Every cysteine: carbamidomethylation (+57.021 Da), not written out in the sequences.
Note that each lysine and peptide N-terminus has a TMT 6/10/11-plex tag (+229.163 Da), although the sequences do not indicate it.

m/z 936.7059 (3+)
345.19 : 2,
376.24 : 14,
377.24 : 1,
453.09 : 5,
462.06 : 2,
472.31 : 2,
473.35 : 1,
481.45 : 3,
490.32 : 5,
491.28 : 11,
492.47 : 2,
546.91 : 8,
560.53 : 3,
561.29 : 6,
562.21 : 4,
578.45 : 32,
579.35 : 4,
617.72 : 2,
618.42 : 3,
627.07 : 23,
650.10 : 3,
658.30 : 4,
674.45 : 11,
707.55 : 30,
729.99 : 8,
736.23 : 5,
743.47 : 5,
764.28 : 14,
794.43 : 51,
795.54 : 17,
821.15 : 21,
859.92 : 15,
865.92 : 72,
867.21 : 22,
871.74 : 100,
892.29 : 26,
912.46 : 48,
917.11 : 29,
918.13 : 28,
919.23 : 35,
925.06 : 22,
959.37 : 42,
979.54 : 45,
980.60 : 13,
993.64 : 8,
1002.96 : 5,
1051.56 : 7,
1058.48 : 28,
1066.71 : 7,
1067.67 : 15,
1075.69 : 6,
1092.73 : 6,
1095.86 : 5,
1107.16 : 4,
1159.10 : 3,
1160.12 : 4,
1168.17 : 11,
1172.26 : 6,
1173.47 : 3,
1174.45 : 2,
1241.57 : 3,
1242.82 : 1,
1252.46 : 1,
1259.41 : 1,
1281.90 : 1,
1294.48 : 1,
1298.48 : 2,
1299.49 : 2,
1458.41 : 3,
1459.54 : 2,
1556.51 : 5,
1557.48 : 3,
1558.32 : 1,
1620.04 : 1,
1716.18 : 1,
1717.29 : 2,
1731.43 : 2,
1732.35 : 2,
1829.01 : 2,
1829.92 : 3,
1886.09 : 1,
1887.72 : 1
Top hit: DSELS(+79.97)DTDS(+79.97)GCCLGQSESDK
Match confidence: 0.75
Also possible: DSELSDT(+79.97)DS(+79.97)GCCLGQSESDK (prob. 0.15)
Organism: Homo sapiens
Explained peaks for the first candidate: 376.24 -> y1 +K | 491.28 -> y2 +D | 578.45 -> y3 +S | 707.55 -> y4 +E | 794.43 -> y5 +S | 979.54 -> y7 +GQ | 490.32 -> y7^2 | 1092.73 -> y8 +L | 546.91 -> y8^2 | 627.07 -> y9^2 +C | 345.19 -> b1 +D | 674.45 -> b4 +SEL | 1556.51 -> b11 | 1051.56 -> b16^2 | 743.47 -> b5-H3PO4 | 1241.57 -> b9-H3PO4 | 1298.48 -> b10-H3PO4 | 650.10 -> b10-H3PO4^2 | 1458.41 -> b11-H3PO4 | 729.99 -> b11-H3PO4^2 | 1107.16 -> b17-H2O^2 | 1168.17 -> b19-H3PO4^2 | 377.24 -> y1 iso1 | 492.47 -> y2 iso1 | 579.35 -> y3 iso1 | 795.54 -> y5 iso1 | 980.60 -> y7 iso1 | 1299.49 -> b10-H3PO4 iso1 | 1459.54 -> b11-H3PO4 iso1 | 1557.48 -> b11 iso1

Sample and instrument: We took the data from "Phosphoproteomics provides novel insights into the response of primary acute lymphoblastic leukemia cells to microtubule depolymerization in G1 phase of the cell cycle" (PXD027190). organism=Homo sapiens. For digestion, trypsin was used. Acquisition instrument: Orbitrap Fusion Lumos. Expect fragment mass errors of up to 0.5 m/z.